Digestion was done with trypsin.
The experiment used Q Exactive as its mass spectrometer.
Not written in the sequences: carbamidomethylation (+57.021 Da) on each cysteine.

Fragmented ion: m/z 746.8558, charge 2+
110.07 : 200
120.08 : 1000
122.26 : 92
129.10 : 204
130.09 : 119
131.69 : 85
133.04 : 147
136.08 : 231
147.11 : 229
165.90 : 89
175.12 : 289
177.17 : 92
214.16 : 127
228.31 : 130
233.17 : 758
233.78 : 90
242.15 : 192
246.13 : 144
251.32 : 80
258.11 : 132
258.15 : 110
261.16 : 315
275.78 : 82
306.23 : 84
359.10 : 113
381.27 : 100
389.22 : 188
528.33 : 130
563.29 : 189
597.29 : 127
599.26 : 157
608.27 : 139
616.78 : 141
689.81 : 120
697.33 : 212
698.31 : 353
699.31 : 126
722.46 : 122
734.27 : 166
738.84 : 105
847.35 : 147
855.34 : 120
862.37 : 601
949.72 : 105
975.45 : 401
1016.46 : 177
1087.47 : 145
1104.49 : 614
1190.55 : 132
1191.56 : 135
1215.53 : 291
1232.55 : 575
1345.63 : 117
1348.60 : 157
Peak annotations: no assignments
Top hit: not identified